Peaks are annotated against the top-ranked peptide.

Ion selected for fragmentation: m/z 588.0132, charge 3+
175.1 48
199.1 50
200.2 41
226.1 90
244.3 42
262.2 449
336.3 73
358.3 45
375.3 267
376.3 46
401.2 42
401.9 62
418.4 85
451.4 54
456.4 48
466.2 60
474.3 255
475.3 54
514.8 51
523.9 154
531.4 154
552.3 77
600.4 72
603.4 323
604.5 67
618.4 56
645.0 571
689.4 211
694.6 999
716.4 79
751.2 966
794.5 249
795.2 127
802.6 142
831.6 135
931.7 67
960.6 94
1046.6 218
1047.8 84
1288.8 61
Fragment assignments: y_1 +R 175.1; y_2 +S 262.2; y_3 +L 375.3; y_4 +V 474.3; y_5 +E 603.4; y_6 +L 716.4; y_7 +D 831.6; y_8 +E 960.6; b_1 +[+304.2054]-L 418.4; b_2 +L 531.4; b_3 +S 618.4; b_4 +A 689.4; b_5 +L 802.6; b_5^2 401.9; b_6 +E 931.7; b_6^2 466.2; b_7 +D 1046.6; b_7^2 523.9; b_9 +LE 1288.8; b_9^2 645.0; b_10^2 +V 694.6; b_11^2 +L 751.2; b_12^2 +S 794.5; y_2-H2O 244.3; y_4-H2O 456.4; b_3-H2O 600.4; b_7-H2O^2 514.8; y_3 M+1 376.3; y_4 M+1 475.3; y_5 M+1 604.5; b_7 M+1 1047.8
Proposed peptides:
  [+304.2054]-LLSALEDLEVLSR - 99%
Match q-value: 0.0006 | Source protein: Mediator of RNA polymerase II transcription subunit 4 (Med4, Q561Q8) | Position in protein: 30-42 | Measured neutral mass: 1761.018 Da | Residues the ladder does not order: none

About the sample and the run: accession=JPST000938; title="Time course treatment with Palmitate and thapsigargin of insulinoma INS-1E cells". Organism(s): Rattus rattus. Sample details: material: INS-1E insulinoma cells; strain: INS-1E. Proteins were subjected to digestion with trypsin. Mass spectrometer: LTQ Orbitrap Velos. Fragmentation method: CID. Fragments were measured at unit resolution, so match them within 0.5 m/z.